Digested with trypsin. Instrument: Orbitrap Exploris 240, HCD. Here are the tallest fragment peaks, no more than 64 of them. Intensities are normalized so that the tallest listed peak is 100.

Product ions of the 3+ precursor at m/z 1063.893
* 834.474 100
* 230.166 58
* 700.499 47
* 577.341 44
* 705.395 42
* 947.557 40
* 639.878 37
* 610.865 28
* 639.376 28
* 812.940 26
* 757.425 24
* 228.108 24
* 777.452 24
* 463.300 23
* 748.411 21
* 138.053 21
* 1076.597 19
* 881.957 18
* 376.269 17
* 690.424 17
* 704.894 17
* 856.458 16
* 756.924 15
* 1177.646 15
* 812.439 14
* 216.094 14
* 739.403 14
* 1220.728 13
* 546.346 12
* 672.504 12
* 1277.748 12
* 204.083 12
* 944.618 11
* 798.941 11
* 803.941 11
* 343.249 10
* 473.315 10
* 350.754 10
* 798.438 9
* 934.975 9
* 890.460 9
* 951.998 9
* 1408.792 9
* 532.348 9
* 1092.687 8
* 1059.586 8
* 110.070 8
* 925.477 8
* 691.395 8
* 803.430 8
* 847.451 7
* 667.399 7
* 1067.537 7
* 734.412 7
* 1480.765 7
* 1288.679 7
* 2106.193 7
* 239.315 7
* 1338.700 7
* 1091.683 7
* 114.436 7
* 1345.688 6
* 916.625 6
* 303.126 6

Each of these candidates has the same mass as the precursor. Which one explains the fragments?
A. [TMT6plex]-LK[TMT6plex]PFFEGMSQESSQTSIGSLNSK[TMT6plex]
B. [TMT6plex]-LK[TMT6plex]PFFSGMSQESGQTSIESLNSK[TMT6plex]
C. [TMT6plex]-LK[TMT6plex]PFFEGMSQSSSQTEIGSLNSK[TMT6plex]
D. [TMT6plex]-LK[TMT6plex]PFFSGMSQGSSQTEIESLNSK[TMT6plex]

C, namely [TMT6plex]-LK[TMT6plex]PFFEGMSQSSSQTEIGSLNSK[TMT6plex]. The b and y ion matches total 21 for A, 11 for B, 23 for C and 11 for D.

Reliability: 99%
Identified fragments:
216.09,internal SQ
230.17,cleaved tag
303.13,internal SQS
343.25,b1
350.75,b2++
376.27,y1
463.30,y2
546.35,b5++
577.34,y3
610.87,b6++
639.38,b7++
639.88,b7++ M+1
672.50,a2
690.42,y4
700.50,b2
704.89,b8++
739.40,b9-H2O++
748.41,b9++
777.45,y5
803.43,b10-H2O++
812.44,b10++
812.94,b10++ M+1
834.47,y6
890.46,b12-H2O++
916.63,a4
944.62,b4
947.56,y7
1076.60,y8
1091.68,b5
1092.69,b5 M+1
1177.65,y9
1220.73,b6
1277.75,b7
1288.68,y10-NH3
1408.79,b8